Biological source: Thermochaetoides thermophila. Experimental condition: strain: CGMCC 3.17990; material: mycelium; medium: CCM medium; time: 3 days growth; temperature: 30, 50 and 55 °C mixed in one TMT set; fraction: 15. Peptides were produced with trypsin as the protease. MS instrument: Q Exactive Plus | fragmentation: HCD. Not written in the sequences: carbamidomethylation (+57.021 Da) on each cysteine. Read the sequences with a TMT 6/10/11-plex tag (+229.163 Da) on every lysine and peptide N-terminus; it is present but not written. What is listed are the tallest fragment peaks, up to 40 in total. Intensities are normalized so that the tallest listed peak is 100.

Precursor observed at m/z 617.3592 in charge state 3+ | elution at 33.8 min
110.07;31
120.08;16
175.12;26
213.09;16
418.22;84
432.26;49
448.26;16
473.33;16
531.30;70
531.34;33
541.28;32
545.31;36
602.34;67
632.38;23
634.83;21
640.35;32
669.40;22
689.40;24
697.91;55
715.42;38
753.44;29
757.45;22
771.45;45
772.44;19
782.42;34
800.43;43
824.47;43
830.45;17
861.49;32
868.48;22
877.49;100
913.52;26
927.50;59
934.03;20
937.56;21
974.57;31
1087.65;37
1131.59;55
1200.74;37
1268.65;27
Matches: {"DSIPASILALVTAHGR": 0.99}
PTMs: only the fixed ones | Chemical formula: C79[13C]4H141N22[15N]O24 | Theoretical neutral mass: 1849.0624 Da | Precursor mass error: -3.6 ppm | Matched intensity: 26% | Bond coverage: 8 of 15 | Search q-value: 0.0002 | Protein match: Nucleolar 27S pre-rRNA processing Urb2/Npa2 C-terminal domain-containing protein (CTHT_0022950, G0S4I5) | Location: 704-719 | Organism: Chaetomium thermophilum
Fragment assignments: 110.07 = imm H | 175.12 = y1 | 541.28 = y5 | 545.31 = b3 | 640.35 = y6 | 753.44 = y7 | 772.44 = a6 | 782.42 = b6-H2O | 800.43 = b6 | 824.47 = y8 | 913.52 = b7 | 937.56 = y9
Another precursor seems to contribute: TTVTGTALLIHGFPDLALGWR, 4+, precursor 617.85. Ions: 418.22 = y3 | 432.26 = b2 | 531.30 = y4 | 531.34 = b3 | 602.34 = y5 | 632.38 = b4 | 689.40 = b5 | 715.42 = y6 | 830.45 = y7 | 861.49 = b7 | 927.50 = y8 | 974.57 = b8 | 1087.65 = b9 | 1131.59 = y10 | 1200.74 = b10 | 1268.65 = y11